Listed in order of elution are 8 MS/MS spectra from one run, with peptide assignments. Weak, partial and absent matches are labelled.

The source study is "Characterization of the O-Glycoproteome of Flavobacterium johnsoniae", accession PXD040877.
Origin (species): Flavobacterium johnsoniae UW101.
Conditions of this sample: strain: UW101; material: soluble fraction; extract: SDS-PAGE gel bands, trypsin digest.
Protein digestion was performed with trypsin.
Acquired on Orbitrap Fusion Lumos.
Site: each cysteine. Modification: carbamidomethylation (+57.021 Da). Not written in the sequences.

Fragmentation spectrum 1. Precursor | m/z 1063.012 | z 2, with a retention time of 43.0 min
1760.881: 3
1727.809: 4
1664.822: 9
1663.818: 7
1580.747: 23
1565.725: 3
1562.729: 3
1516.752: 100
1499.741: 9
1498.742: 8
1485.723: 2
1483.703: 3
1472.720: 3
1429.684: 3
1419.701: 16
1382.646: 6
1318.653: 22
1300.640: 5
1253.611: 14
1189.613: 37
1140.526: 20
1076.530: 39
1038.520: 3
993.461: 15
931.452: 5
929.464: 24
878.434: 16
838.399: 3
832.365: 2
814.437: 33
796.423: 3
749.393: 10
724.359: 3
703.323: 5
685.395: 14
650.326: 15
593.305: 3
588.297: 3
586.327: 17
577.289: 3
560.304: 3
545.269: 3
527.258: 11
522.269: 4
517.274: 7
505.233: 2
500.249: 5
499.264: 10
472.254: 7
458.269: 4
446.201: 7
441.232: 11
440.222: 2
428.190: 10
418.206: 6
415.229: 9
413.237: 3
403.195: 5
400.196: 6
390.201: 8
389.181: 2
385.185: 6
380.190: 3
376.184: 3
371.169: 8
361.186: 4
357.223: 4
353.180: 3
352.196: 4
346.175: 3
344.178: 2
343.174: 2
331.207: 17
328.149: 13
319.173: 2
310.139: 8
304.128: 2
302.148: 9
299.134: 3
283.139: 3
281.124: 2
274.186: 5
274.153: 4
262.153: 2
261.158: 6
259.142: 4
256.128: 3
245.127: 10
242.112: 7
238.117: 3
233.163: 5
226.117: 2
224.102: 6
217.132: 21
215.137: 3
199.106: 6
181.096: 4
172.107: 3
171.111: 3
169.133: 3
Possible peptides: {"VGSGPFPTELFDEVGATM(+15.99)AR(+28.03)": "90%"}
Bond coverage: 13 of 19
Peak annotations: 226.12: b3-H2O | 274.19: y2 | 283.14: b4-H2O | 357.22: y3-CH4SO | 380.19: b5-H2O | 458.27: y4-CH4SO | 517.27: a6 | 522.27: y4 | 527.26: b6-H2O | 545.27: b6 | 586.33: y6-CH4SO | 593.31: y5 | 650.33: y6 | 685.40: y7-CH4SO | 749.39: y7 | 814.44: y8-CH4SO | 878.43: y8 | 929.46: y9-CH4SO | 993.46: y9 | 1076.53: y10-CH4SO | 1140.53: y10 | 1189.61: y11-CH4SO | 1253.61: y11 | 1318.65: y12-CH4SO | 1382.65: y12 | 1419.70: y13-CH4SO | 1483.70: y13 | 1516.75: y14-CH4SO | 1562.73: y14-H2O | 1580.75: y14 | 1663.82: y15-CH4SO | 1664.82: y15-CH4SO isotope | 1727.81: y15 | 1760.88: y16-CH4SO

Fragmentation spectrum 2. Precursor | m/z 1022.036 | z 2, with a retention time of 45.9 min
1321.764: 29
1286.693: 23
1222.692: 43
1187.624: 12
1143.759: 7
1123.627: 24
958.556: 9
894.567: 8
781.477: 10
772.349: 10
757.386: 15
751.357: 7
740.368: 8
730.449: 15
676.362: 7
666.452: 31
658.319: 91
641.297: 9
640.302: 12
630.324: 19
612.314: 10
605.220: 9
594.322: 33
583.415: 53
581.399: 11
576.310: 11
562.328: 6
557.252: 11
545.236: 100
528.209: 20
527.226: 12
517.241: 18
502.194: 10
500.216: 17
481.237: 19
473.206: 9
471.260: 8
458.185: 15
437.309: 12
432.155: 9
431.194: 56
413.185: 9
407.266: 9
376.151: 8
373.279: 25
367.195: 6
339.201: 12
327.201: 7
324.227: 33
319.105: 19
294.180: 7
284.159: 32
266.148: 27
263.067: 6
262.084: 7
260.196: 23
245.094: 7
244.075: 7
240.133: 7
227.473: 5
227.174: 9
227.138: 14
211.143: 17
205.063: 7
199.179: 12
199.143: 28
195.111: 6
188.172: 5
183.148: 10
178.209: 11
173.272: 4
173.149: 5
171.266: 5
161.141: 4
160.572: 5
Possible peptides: {"(+42.01)-LSGMNLVVNDLDM(+15.99)PLIIK": "55%", "another sequence or form": "45%"}
Peak annotations: 183.15: int. PL-CO | 199.14: int. VV | 199.18: int. LI-CO | 211.14: int. PL | 227.17: int. LI | 245.09: int. M(+15.99)P | 260.20: y2 | 263.07: int. DM(+15.99) | 324.23: int. PLI | 327.20: int. NLV | 373.28: y3 | 376.15: int. LDM(+15.99) | 413.19: b4-H2O | 431.19: b4 | 437.31: int. PLII | 458.19: int. NDLD | 471.26: int. M(+15.99)PLI | 473.21: int. LDM(+15.99)P | 517.24: a5 | 527.23: b5-H2O | 528.21: b5-NH3 | 545.24: b5 | 583.42: y5 | 594.32: y10 2+ | 630.32: a6 | 641.30: b6-NH3 | 658.32: b6 | 666.45: y6-CH4SO | 730.45: y6 | 757.39: b7 | 781.48: y7-CH4SO | 894.57: y8-CH4SO | 958.56: y8 | 1123.63: y10-CH4SO | 1187.62: y10 | 1222.69: y11-CH4SO | 1286.69: y11 | 1321.76: y12-CH4SO

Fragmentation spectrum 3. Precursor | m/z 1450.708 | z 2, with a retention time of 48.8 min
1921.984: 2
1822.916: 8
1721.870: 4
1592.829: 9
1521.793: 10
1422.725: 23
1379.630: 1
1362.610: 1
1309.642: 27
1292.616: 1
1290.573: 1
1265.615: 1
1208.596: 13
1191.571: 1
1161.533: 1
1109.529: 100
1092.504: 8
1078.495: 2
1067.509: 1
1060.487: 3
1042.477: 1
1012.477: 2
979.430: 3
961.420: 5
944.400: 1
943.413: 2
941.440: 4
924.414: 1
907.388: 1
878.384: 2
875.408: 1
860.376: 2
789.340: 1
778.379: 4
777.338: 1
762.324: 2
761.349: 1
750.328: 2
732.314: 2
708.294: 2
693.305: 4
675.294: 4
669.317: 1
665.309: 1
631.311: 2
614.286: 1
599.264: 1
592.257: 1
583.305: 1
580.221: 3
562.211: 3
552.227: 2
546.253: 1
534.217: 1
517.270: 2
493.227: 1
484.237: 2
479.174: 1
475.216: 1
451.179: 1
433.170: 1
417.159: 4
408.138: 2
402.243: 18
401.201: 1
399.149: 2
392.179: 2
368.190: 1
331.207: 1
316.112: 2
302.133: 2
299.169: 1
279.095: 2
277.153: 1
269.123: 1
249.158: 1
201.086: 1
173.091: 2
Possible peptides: {"TAEDYLGQTVTEAVITVPAYFNDAQR(+28.03)": "90%"}
Bond coverage: 23 of 25
Peak annotations: 173.09: b2 | 201.09: int. AE | 249.16: int. YL-CO | 277.15: int. YL | 279.10: int. DY | 299.17: int. LGQ | 302.13: b3 | 316.11: int. AED | 331.21: y2 | 392.18: int. DYL | 399.15: b4-H2O | 401.20: int. VTEA | 402.24: y3 | 408.14: int. EDY | 417.16: b4 | 479.17: int. AEDY | 517.27: y4 | 552.23: a5 | 562.21: b5-H2O | 580.22: b5 | 614.29: y5-NH3 | 631.31: y5 | 665.31: a6 | 675.29: b6-H2O | 693.31: b6 | 708.29: int. PAYFND | 732.31: b7-H2O | 750.33: b7 | 761.35: y6-NH3 | 778.38: y6 | 860.38: b8-H2O | 878.38: b8 | 924.41: y7-NH3 | 941.44: y7 | 961.42: b9-H2O | 979.43: b9 | 1012.48: y8 | 1060.49: b10-H2O | 1078.50: b10 | 1092.50: y9-NH3 | 1109.53: y9 | 1161.53: b11-H2O | 1191.57: y10-NH3 | 1208.60: y10 | 1290.57: b12-H2O | 1292.62: y11-NH3 | 1309.64: y11 | 1379.63: b13 | 1422.73: y12 | 1521.79: y13 | 1592.83: y14 | 1721.87: y15 | 1822.92: y16 | 1921.98: y17

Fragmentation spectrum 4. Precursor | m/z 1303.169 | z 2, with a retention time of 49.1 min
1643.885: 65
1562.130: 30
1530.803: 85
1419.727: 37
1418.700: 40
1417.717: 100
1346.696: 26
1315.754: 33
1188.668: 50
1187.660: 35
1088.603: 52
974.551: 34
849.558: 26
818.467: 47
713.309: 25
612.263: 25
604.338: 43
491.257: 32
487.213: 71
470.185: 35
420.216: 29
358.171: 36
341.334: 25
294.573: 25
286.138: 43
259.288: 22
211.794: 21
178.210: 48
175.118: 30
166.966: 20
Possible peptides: {"SNK(+27.99)EIYAQLIDDVNGVTILAASSR": "55%", "(+27.99)-SNKEIYAQLIDDVNGVTILAASSR": "35%", "another sequence or form": "10%"}
The peaks do not settle the modification site.
Peak annotations (first sequence): 175.12: y1 | 286.14: int. K(+27.99)E | 358.17: b3 | 420.22: y4 | 470.19: b4-NH3 | 487.21: b4 | 491.26: y5 | 604.34: y6 | 818.47: y8 | 974.55: y10 | 1088.60: y11 | 1187.66: y12 | 1188.67: y12 isotope | 1417.72: y14 | 1530.80: y15 | 1643.89: y16

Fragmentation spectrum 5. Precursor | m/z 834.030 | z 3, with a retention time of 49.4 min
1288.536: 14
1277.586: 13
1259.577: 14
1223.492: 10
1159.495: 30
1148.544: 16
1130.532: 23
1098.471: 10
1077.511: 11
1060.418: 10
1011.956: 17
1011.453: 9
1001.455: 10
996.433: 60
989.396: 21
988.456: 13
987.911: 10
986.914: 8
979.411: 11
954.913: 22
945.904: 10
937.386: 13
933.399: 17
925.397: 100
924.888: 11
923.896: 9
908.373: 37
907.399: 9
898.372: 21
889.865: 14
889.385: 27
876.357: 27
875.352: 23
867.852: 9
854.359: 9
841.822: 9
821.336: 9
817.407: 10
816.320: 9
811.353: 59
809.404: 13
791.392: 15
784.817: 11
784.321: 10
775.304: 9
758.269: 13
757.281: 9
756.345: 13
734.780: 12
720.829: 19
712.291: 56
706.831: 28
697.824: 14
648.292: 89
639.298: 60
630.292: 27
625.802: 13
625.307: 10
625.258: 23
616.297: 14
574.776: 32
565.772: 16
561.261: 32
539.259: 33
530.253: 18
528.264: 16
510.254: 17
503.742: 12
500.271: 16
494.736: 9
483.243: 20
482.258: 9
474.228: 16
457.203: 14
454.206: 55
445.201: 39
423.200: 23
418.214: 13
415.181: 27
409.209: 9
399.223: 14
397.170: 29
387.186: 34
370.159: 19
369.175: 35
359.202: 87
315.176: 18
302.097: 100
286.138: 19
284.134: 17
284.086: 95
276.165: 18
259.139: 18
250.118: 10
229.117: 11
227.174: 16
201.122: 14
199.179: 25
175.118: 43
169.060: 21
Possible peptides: {"EGDLLLLDVAAEYANYSSDM(+15.99)TR, carrying a potassium ion in place of a proton (+37.956 Da) at an undetermined site": "90%"}
Peak annotations: 169.06: b2-H2O | 175.12: y1 | 259.14: y2-NH3 | 276.17: y2 | 284.09: b3-H2O | 286.14: int. GDL | 302.10: b3 | 359.20: y3-CH4SO | 387.19: a4 | 397.17: b4-H2O | 399.22: int. GDLL | 415.18: b4 | 423.20: y3 | 474.23: y4-CH4SO | 500.27: a5 | 510.25: b5-H2O | 528.26: b5 | 561.26: y5-CH4SO | 625.26: y5 | 648.29: y6-CH4SO | 712.29: y6 | 811.35: y7-CH4SO | 875.35: y7 | 925.40: y8-CH4SO | 954.91: y17-CH4SO 2+ | 986.91: y17 2+ | 989.40: y8 | 996.43: y9-CH4SO | 1077.51: b10 | 1130.53: b11-H2O | 1148.54: b11 | 1159.50: y10-CH4SO | 1223.49: y10 | 1259.58: b12-H2O | 1277.59: b12 | 1288.54: y11-CH4SO

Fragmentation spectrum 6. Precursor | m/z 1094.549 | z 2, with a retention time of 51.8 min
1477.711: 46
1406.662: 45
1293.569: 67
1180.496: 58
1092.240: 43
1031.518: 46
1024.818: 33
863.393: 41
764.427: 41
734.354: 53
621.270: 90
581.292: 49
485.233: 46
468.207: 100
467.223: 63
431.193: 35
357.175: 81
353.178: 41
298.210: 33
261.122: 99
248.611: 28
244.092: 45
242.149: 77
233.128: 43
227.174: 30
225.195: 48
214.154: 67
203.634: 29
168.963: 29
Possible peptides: {"QLQDIIAILGMEELSE(+14.02)EDK": "40%", "QLQDIIAILGMEELSEE(+14.02)DK": "40%", "another sequence or form": "20%"}
The peaks do not settle the modification site.
Peak annotations (first sequence): 214.15: a2 | 227.17: int. II | 242.15: b2 | 244.09: int. QD | 298.21: int. IIA | 353.18: b3-NH3 | 357.18: int. LQD | 431.19: int. LGME | 467.22: b4-H2O | 468.21: b4-NH3 | 485.23: b4 | 581.29: b5-NH3 | 621.27: y5 | 734.35: y6 | 764.43: b7-H2O | 863.39: y7 | 1180.50: y10 | 1293.57: y11 | 1406.66: y12 | 1477.71: y13

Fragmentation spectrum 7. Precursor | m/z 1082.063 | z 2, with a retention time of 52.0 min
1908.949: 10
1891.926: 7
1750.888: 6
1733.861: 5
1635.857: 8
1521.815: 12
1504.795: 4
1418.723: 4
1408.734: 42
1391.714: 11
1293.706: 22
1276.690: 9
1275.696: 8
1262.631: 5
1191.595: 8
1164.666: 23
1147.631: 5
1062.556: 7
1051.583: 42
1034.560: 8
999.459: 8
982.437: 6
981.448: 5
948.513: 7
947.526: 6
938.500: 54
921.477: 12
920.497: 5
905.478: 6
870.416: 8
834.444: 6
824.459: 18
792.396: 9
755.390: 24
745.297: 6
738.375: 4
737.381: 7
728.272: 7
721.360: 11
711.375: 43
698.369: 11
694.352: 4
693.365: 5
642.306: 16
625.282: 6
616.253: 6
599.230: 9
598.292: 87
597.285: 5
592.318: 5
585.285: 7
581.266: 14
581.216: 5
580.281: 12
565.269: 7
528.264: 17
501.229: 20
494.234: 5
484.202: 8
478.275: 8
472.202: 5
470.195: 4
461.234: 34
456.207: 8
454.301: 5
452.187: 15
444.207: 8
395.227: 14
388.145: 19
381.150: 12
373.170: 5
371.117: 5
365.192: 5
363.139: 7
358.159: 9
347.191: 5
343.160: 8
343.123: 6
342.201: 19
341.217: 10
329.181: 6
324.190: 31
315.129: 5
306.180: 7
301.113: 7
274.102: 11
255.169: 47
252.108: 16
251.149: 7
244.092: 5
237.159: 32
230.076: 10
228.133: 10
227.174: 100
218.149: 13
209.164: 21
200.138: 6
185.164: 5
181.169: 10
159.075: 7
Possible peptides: {"(+42.01)-LVSADNLDELINLLHNEAK": "65%", "another sequence or form": "35%"}
Peak annotations: 159.08: int. SA | 200.14: y2-H2O | 218.15: y2 | 227.17: a2 | 228.13: int. NL | 230.08: int. DN | 237.16: b2-H2O | 244.09: int. NE | 251.15: int. LH | 252.11: int. HN | 255.17: b2 | 274.10: int. SAD | 301.11: int. ADN | 315.13: int. NEA | 324.19: b3-H2O | 329.18: y3-H2O | 341.22: int. LIN | 342.20: b3 | 343.16: int. DNL | 347.19: y3 | 358.16: int. LDE | 363.14: int. HNE-H2O | 365.19: int. LHN | 373.17: int. VSAD | 381.15: int. HNE | 388.15: int. SADN | 395.23: b4-H2O | 444.21: y4-NH3 | 452.19: int. HNEA | 454.30: int. LINL | 461.23: y4 | 472.20: int. NLDE | 478.28: int. NLLH | 494.23: int. LHNE | 528.26: b5 | 580.28: y5-H2O | 581.27: y5-NH3 | 598.29: y5 | 625.28: b6-NH3 | 642.31: b6 | 693.37: y6-H2O | 694.35: y6-NH3 | 711.38: y6 | 737.38: b7-H2O | 755.39: b7 | 824.46: y7 | 870.42: b8 | 920.50: y8-H2O | 921.48: y8-NH3 | 938.50: y8 | 981.45: b9-H2O | 982.44: b9-NH3 | 999.46: b9 | 1034.56: y9-NH3 | 1051.58: y9 | 1147.63: y10-NH3 | 1164.67: y10 | 1275.70: y11-H2O | 1276.69: y11-NH3 | 1293.71: y11 | 1391.71: y12-NH3 | 1408.73: y12 | 1504.80: y13-NH3 | 1521.82: y13 | 1635.86: y14 | 1733.86: y15-NH3 | 1750.89: y15 | 1891.93: y17-NH3 | 1908.95: y17

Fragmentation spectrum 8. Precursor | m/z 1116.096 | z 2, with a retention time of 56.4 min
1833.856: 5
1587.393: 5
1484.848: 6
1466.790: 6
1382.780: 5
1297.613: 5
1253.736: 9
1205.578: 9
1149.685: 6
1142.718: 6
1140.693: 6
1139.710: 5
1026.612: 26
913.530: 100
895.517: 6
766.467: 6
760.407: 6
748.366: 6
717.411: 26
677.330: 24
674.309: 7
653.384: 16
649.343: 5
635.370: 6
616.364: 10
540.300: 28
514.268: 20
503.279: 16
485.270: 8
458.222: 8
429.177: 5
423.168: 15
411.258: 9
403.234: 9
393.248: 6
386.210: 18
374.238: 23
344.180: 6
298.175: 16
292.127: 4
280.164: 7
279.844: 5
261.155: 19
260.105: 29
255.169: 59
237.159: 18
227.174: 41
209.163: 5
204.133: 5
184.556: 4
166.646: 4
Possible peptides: {"(+42.01)-LVMQYATENIIPVTLELGGK": "90%"}
Bond coverage: 15 of 19
Peak annotations: 204.13: y2 | 227.17: a2 | 237.16: b2-H2O | 255.17: b2 | 260.11: int. MQ | 261.16: y3 | 280.16: int. PVT-H2O | 292.13: int. QY | 298.18: int. PVT | 344.18: int. TLE | 374.24: y4 | 386.21: b3 | 411.26: int. IPVT | 423.17: int. MQY | 458.22: int. TENI | 485.27: y5-H2O | 503.28: y5 | 514.27: b4 | 540.30: int. PVTLE | 616.36: y6 | 653.38: int. PVTLEL | 677.33: b5 | 717.41: y7 | 748.37: b6 | 895.52: y9-H2O | 913.53: y9 | 1026.61: y10 | 1205.58: b10 | 1253.74: y12 | 1382.78: y13